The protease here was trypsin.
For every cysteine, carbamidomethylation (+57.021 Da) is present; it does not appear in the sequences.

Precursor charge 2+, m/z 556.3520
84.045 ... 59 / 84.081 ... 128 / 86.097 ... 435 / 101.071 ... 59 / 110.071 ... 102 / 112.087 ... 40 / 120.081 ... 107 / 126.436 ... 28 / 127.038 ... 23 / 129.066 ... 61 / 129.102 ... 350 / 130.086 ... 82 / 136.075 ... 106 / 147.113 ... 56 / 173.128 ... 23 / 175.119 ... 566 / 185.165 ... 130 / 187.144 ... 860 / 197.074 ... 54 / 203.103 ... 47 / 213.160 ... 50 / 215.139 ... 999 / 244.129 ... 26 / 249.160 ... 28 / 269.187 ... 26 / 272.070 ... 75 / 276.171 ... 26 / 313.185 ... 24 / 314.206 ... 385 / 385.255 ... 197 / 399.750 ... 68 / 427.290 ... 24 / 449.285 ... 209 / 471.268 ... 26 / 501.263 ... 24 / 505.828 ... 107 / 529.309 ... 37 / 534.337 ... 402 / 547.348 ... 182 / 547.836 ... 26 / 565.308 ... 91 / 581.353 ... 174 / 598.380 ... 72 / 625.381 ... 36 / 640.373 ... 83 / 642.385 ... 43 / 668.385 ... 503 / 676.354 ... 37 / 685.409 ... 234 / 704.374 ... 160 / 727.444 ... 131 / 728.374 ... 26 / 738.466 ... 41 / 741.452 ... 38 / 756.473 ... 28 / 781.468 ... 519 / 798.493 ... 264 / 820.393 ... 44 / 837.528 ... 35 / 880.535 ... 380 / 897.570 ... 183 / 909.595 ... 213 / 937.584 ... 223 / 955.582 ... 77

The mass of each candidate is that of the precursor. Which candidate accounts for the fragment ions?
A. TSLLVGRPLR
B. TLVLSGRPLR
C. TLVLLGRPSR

B
The counts of b and y ions that match are 6 for A, 14 for B and 11 for C.

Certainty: firm
Assigned peaks: 86.097 imm L/I | 112.087 imm R-NH3 | 175.119 y1 | 185.165 int LV-CO | 187.144 a2 | 213.160 int LV | 215.139 b2 | 314.206 b3 | 385.255 y3 | 399.750 y7 2+ | 427.290 b4 | 449.285 y8 2+ | 505.828 y9 2+ | 547.348 precursor-H2O 2+ | 547.836 precursor-NH3 2+ | 581.353 y5-NH3 | 598.380 y5 | 668.385 y6-NH3 | 685.409 y6 | 727.444 b7 | 781.468 y7-NH3 | 798.493 y7 | 880.535 y8-NH3 | 897.570 y8 | 937.584 b9